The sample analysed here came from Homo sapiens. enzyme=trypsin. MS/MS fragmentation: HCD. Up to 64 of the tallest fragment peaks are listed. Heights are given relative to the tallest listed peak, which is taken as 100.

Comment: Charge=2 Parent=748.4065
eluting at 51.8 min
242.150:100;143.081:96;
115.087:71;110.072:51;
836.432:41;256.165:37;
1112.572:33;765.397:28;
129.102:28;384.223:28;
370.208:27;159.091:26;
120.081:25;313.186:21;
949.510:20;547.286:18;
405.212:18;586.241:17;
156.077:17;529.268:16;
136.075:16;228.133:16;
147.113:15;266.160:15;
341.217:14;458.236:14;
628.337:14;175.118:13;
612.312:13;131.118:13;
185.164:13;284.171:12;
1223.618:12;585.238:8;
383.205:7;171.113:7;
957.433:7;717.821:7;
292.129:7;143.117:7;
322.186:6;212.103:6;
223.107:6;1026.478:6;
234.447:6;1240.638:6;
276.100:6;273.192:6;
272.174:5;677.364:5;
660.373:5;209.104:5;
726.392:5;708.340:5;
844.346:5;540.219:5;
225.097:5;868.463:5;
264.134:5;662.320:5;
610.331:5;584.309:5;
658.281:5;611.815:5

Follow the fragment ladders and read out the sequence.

Given a precursor m/z of 748.4065 and a charge of 2+, the neutral mass equals 1494.798 Da.

y-ion ladder, read starting at the C-terminus, from H2O plus a proton (19.018):
y1 147.113: +128.095 = K
y2 284.171: +137.058 = H
y4 458.236: +174.065 = a mass that would fit S + S
y5 529.268: +71.032 = A
y6 628.337: +99.069 = V
y7 765.397: +137.060 = H
y8 836.432: +71.035 = A
y9 949.510: +113.078 = L/I
y10 1112.572: +163.062 = Y
y11 1240.638: +128.066 = Q
What is left from the last y ion to MH+: 255.17 = a gap, perhaps R + V

Beginning at a proton (1.007), read the b ions from the N-terminus:
b(n) 143.081: +142.074 = a mass that would fit A + A
b(n) 256.165: +113.084 = L/I
b(n) 384.223: +128.058 = Q
b(n) 547.286: +163.063 = Y
b(n) 660.373: +113.087 = L/I
b(n) 868.463: +208.090 = a gap, perhaps A + H

What the steps support is <gap 142.074>LQYLAHVA<gap 174.065>HK; they leave the rest open. Mass does not tell L from I, so L stands for either.

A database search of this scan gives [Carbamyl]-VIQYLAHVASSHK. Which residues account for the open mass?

The gap of 142.074 is [Carbamyl]-V, calculated 142.074.
The gap of 174.065 is SS, calculated 174.064.
The peptide's calculated mass is 1494.794 Da.

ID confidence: 99%
Identified fragments:
m/z 242.150: IQ internal
m/z 143.081: b1
m/z 115.087: a1
m/z 110.072: Imm-H
m/z 836.432: y8
m/z 256.165: b2
m/z 1112.572: y10
m/z 765.397: y7
m/z 129.102: y1-H2O
m/z 384.223: b3
m/z 949.510: y9
m/z 547.286: b4
m/z 405.212: IQY internal
m/z 529.268: y5
m/z 136.075: Imm-Y
m/z 147.113: y1
m/z 266.160: y2-H2O
m/z 458.236: y4
m/z 628.337: y6
m/z 612.312: y11-NH3++
m/z 284.171: y2
m/z 1223.618: y11-NH3
m/z 383.205: y7++
m/z 171.113: VA internal
m/z 292.129: QY internal
m/z 143.117: VA-CO internal
m/z 322.186: LAH internal
m/z 1240.638: y11
m/z 677.364: y12++
m/z 660.373: b5
m/z 209.104: AH internal
m/z 225.097: SH internal
m/z 868.463: b7
m/z 264.134: QY-CO internal
m/z 610.331: y6-H2O
m/z 611.815: y11-H2O++